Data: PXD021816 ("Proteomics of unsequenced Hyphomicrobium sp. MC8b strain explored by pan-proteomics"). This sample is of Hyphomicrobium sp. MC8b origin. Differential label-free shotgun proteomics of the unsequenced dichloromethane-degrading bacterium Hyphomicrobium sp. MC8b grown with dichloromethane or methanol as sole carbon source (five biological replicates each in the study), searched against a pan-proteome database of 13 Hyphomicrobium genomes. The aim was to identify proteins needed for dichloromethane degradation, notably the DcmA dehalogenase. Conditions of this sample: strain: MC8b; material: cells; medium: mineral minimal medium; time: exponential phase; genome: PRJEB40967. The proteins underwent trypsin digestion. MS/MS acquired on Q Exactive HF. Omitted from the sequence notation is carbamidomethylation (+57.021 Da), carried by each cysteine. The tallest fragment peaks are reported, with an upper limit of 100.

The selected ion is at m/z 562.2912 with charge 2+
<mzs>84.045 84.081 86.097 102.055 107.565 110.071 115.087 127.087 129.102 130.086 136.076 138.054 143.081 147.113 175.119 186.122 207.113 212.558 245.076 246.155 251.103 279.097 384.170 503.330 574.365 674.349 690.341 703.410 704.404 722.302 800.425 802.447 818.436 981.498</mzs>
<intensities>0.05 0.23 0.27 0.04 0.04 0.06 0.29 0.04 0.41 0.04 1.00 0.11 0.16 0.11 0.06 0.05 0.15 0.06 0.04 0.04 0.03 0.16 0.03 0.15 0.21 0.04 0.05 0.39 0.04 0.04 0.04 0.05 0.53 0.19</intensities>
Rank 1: AAYDEASRLK
Assignment confidence: 99%
Mods: none
Precursor mass error: +0.8 ppm
Intensity explained: 84%
Observed mass: 1122.568 Da
Stretches of unproven order: S7-L9
Fragment matches:
84.045,Imm-E-18
84.081,Imm-K-17
86.097,Imm-L/I
102.055,Imm-E
115.087,a2
129.102,y1-18
130.086,y1-17
136.076,Imm-Y
143.081,b2
147.113,y1
245.076,internal DE
251.103,internal YD-28
279.097,internal YD
503.330,y4
574.365,y5
703.410,y6
800.425,y7-18
818.436,y7
981.498,y8